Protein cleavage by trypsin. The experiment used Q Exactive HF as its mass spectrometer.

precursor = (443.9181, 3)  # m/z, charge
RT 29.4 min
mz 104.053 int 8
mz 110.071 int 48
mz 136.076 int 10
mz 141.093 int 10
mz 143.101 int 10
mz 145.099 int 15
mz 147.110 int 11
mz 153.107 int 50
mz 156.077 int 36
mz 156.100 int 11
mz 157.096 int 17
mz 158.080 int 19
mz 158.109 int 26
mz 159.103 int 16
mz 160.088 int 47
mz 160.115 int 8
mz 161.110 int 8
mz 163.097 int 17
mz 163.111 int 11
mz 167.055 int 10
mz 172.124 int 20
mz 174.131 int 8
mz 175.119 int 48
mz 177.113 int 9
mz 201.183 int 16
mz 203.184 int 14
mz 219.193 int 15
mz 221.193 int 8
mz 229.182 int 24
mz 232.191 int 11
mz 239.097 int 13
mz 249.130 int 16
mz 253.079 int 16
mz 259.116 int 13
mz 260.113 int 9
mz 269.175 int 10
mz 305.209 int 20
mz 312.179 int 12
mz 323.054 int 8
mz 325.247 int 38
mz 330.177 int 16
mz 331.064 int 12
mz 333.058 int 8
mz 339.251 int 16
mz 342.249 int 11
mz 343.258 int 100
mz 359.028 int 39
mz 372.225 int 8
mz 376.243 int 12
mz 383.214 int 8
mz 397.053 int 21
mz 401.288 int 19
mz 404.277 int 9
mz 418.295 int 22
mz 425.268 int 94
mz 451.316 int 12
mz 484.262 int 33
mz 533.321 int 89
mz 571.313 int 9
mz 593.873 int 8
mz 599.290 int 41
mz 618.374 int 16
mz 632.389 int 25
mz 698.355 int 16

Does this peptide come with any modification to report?
Yes, as follows: an iTRAQ 8-plex tag on the N-terminus.

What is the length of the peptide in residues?
9 residues in total.

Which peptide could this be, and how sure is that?
  [+304.2054]-IDVVDTAHR (almost certain, 99%)

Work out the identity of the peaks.
immonium H	110.071
y1	175.119
y2	312.179
y3	383.214
b1	418.295
y4	484.262
b2	533.321
y5	599.290
b3	632.389
y6	698.355

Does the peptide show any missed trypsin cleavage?
None present.

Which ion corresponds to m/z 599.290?
The peak at m/z 599.290 comes from y5, that is, the last 5 residues (DTAHR), charge 1+.